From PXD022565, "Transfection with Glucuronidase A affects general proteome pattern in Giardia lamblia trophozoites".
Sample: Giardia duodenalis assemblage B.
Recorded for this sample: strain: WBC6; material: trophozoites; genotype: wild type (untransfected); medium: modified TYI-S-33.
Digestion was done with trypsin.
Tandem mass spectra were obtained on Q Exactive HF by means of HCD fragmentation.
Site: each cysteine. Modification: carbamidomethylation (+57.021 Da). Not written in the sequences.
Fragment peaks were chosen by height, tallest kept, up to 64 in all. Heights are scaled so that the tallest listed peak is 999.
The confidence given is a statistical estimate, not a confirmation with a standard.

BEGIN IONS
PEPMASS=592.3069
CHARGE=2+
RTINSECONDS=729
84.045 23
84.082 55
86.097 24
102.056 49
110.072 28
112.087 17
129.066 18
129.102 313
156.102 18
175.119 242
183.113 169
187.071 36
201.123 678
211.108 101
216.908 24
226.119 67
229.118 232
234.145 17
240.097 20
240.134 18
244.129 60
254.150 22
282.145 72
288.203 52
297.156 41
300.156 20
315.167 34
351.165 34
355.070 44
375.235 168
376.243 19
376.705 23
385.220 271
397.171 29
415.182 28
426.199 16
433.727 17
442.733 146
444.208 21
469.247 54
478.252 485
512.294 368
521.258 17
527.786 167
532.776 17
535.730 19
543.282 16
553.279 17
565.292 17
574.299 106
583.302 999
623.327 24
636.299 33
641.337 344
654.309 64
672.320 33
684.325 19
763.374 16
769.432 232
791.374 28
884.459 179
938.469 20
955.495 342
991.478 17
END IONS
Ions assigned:
y1 175.119
y2 288.203
y3 375.235
y4 512.294
y5 641.337
y6 769.432
y6²⁺ 385.220
y7 884.459
y7²⁺ 442.733
y8 955.495
y8²⁺ 478.252
y9²⁺ 527.786
b2 229.118
b3 300.156
b4 415.182
b5 543.282
b6 672.320
y5-H2O 623.327
y6-NH3²⁺ 376.705
y7-H2O²⁺ 433.727
y8-NH3 938.469
y8-H2O²⁺ 469.247
b2-H2O 211.108
b3-H2O 282.145
b4-H2O 397.171
b6-H2O 654.309
b7-H2O 791.374
b9-H2O 991.478
a1 102.056
a2 201.123
parent-H2O²⁺ 583.302
internal-AD 187.071
internal-DK 244.129
internal-ADK 315.167
internal-ADKE 444.208
Imm-E-H2O 84.045
Imm-K-NH3 84.082
Imm-L/I 86.097
Imm-H 110.072
Imm-R-NH3 112.087
Candidates: {"EVADKEHSLR": 0.99}
Modified residues: none; Calculated monoisotopic mass: 1182.5993 Da; Precursor mass error: -0.0 ppm; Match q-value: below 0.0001; Neutral mass: 1182.599 Da